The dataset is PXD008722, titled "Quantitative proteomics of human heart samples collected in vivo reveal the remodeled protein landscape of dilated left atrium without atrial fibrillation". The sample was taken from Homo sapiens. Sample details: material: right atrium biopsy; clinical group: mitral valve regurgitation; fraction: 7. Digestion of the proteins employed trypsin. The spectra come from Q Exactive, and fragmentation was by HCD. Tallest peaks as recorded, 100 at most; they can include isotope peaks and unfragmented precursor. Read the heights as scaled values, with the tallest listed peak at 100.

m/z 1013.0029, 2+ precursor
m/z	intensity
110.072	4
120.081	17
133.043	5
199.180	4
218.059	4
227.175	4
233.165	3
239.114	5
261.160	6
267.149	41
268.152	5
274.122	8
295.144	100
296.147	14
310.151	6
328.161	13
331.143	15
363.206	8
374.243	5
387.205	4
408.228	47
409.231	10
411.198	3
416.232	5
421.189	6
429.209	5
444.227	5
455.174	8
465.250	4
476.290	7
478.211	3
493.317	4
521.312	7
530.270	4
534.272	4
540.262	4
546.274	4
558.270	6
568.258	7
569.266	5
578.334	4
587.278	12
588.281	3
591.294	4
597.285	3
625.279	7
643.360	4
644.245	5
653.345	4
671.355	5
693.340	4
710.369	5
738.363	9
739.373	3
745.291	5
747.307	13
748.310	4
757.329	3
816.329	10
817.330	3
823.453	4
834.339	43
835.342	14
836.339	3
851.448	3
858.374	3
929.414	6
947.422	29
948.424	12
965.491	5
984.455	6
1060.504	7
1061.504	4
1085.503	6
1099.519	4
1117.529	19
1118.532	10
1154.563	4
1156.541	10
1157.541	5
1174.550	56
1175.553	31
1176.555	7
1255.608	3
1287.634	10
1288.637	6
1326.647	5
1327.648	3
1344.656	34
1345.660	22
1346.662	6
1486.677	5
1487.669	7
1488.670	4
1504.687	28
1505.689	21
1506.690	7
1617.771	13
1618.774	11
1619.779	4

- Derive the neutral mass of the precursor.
  Multiplying (m/z − 1.00728) by 2 gives a neutral mass of 2023.991 Da.

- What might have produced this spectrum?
  FFILC[Carbamidomethyl]GLGGIISC[Carbamidomethyl]GTTHTA (very strong, 99%)

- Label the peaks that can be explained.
  imm(H) at 110.072 | imm(F) at 120.081 | imm(C(cam)) at 133.043 | internal IL-CO at 199.180 | internal C[Carbamidomethyl]G at 218.059 | internal IL at 227.175 | internal FI-CO at 233.165 | internal TH at 239.114 | internal FI at 261.160 | a2 at 267.149 | a2 iso1 at 268.152 | internal LC[Carbamidomethyl] at 274.122 | b2 at 295.144 | b2 iso1 at 296.147 | y3-H2O at 310.151 | y3 at 328.161 | internal LC[Carbamidomethyl]G at 331.143 | internal FIL at 374.243 | internal ILC[Carbamidomethyl] at 387.205 | b3 at 408.228 | b3 iso1 at 409.231 | y4-H2O at 411.198 | y4 at 429.209 | internal ILC[Carbamidomethyl]G at 444.227 | a4 at 493.317 | b4 at 521.312 | internal FILC[Carbamidomethyl] at 534.272 | y6 at 587.278 | y6 iso1 at 588.281 | a6 at 710.369 | b6 at 738.363 | b6 iso1 at 739.373 | y7 at 747.307 | y7 iso1 at 748.310 | y8-H2O at 816.329 | y8-H2O iso1 at 817.330 | a7 at 823.453 | y8 at 834.339 | y8 iso1 at 835.342 | y8 iso2 at 836.339 | b7 at 851.448 | y9-H2O at 929.414 | y9 at 947.422 | y9 iso1 at 948.424 | b9 at 965.491 | y10 at 1060.504 | y10 iso1 at 1061.504 | y11-H2O at 1099.519 | y11 at 1117.529 | y11 iso1 at 1118.532 | y12-H2O at 1156.541 | y12-H2O iso1 at 1157.541 | y12 at 1174.550 | y12 iso1 at 1175.553 | y12 iso2 at 1176.555 | y13 at 1287.634 | y13 iso1 at 1288.637 | y14-H2O at 1326.647 | y14-H2O iso1 at 1327.648 | y14 at 1344.656 | y14 iso1 at 1345.660 | y14 iso2 at 1346.662 | y15-H2O at 1486.677 | y15-H2O iso1 at 1487.669 | y15-H2O iso2 at 1488.670 | y15 at 1504.687 | y15 iso1 at 1505.689 | y15 iso2 at 1506.690 | y16 at 1617.771 | y16 iso1 at 1618.774 | y16 iso2 at 1619.779

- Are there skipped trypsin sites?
  No missed sites.

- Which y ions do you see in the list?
  y3, y4, y6, y7, y8, y9, y10, y11, y12, y13, y14, y15 and y16.